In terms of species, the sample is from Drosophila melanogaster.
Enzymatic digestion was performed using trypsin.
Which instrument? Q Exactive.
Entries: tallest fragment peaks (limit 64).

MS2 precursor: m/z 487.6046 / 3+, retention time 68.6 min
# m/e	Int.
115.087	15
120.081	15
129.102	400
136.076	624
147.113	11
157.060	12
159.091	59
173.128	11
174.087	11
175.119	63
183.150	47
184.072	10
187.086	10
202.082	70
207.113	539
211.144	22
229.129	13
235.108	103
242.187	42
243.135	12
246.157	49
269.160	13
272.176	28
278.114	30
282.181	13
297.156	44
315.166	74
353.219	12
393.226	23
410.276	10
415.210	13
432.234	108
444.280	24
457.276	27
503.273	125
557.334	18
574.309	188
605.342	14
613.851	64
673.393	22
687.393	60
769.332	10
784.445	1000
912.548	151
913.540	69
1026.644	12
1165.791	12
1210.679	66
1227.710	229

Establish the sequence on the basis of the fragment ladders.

The precursor ion at m/z 487.6046 carries charge 3+, so its neutral mass is 1459.792 Da.

Beginning at water plus a proton (19.018), read the y ions from the C-terminus:
y1 175.119: +156.101 = R
y2 246.157: +71.038 = A
y3 432.234: +186.077 = W
y4 503.273: +71.039 = A
y5 574.309: +71.036 = A
y6 687.393: +113.084 = L/I
y7 784.445: +97.052 = P
y8 912.548: +128.103 = K
The gap from the last y ion to the whole peptide (MH+) is 548.25, which corresponds to residues not identified by this step

The steps fix [548.25 Da]KPLAAWAR, where a mass stands for residues that they leave open. Any L could be I.

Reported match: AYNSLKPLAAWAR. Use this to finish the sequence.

- AYNSL: calculated 548.259, observed 548.25
The peptide's calculated mass is 1459.794 Da.

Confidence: 0.99
Peaks accounted for: 136.076 is immonium Y, 159.091 is immonium W, 174.087 is int NS-CO, 175.119 is y1, 183.150 is int PL-CO, 184.072 is int NS-H2O, 202.082 is int NS, 207.113 is a2, 211.144 is int PL, 229.129 is y2-NH3, 235.108 is b2, 242.187 is int LK, 246.157 is y2, 278.114 is int YN, 282.181 is int PLA, 297.156 is int NSL-H2O, 315.166 is int NSL, 353.219 is int PLAA, 410.276 is int KPLA, 415.210 is y3-NH3, 432.234 is y3, 503.273 is y4, 574.309 is y5, 605.342 is y11-NH3++, 613.851 is y11++, 687.393 is y6, 784.445 is y7, 912.548 is y8